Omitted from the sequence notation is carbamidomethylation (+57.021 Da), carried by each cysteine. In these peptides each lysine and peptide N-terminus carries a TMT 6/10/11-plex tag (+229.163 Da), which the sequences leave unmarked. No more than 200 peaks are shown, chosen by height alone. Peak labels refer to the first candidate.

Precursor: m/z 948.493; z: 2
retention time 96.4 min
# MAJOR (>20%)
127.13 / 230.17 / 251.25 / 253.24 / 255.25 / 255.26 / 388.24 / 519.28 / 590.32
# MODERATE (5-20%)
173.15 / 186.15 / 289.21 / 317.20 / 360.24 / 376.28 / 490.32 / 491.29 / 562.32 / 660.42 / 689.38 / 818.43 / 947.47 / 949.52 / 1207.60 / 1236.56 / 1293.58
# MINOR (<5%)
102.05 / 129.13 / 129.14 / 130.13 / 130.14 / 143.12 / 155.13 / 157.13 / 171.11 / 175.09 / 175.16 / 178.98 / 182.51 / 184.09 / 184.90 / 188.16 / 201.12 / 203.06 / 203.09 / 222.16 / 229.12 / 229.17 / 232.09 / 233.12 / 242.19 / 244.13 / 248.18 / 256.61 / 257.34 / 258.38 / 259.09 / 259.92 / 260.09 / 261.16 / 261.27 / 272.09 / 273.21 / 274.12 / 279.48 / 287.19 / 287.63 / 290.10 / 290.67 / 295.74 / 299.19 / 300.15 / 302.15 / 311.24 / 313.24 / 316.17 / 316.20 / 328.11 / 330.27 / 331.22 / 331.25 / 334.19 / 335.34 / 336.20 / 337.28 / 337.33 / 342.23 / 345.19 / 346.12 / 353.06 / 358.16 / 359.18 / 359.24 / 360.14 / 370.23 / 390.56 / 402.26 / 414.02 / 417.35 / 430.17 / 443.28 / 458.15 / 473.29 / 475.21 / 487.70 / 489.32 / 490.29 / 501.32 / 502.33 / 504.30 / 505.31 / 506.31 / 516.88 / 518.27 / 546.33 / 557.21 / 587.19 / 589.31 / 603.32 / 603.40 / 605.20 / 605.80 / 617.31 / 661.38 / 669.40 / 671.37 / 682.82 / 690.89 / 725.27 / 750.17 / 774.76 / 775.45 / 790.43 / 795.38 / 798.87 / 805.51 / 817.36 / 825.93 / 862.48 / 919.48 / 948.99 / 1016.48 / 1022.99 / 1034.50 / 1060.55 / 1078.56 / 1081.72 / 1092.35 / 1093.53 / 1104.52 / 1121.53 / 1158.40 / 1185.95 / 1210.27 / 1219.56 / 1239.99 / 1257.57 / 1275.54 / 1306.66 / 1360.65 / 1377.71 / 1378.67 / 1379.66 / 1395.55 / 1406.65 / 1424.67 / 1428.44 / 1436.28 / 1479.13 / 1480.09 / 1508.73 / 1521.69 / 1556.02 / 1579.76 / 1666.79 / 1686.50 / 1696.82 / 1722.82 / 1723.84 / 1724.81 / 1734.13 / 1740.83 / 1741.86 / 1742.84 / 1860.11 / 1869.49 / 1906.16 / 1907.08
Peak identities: 376.28 y1; 490.32 y2; 603.40 y3; 660.42 y4; 775.45 y5; 862.48 y6; 1078.56 y8; 1207.60 y9; 1306.66 y10; 1377.71 y11; 317.20 b1; 388.24 b2; 519.28 b3; 590.32 b4; 689.38 b5; 818.43 b6; 1034.50 b8; 1121.53 b9; 1236.56 b10; 1293.58 b11; 473.29 y2-NH3; 1060.55 y8-H2O; 370.23 b2-H2O; 671.37 b5-H2O; 1016.48 b8-H2O; 289.21 a1; 360.24 a2; 491.29 a3; 562.32 a4; 790.43 a6; 1093.53 a9; 260.09 internal SDG; 272.09 internal SSD-H2O; 274.12 internal AMA; 290.10 internal SSD; 300.15 internal AVE; 302.15 internal MAV; 328.11 internal EES-H2O; 346.12 internal EES; 358.16 internal VEE; 102.05 imm(E); 230.17 intact tag; 127.13 reporter ion; 129.13 reporter ion; 129.14 reporter ion; 130.13 reporter ion; 130.14 reporter ion
Top candidate: SAMAVEESSDGINK
Reliability: 0.99
Competing matches: none
Molecular formula: C73[13C]8H136N18[15N]2O29S | Calculated monoisotopic mass: 1894.9712 Da | Share of listed intensity explained: 47% | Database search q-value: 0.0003 | Protein: VWFD domain-containing protein (MGAL_10B024026, A0A8B6HML0) | Species: Mytilus galloprovincialis | Order not fixed by the main ion series: E7-S8

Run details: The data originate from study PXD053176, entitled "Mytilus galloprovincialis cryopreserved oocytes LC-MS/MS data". The sample was taken from Mytilus galloprovincialis. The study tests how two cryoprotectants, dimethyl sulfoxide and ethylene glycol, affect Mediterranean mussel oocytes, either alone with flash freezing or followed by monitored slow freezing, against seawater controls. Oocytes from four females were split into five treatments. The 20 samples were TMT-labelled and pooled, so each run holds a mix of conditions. Conditions of this sample: material: oocytes; multiplexed conditions: seawater control, DMSO 1.5 M, ethylene glycol 1.5 M, each cryoprotectant with flash freezing or monitored slow freezing; fraction: 3. For digestion, trypsin was used. Source instrument: LTQ Orbitrap Elite.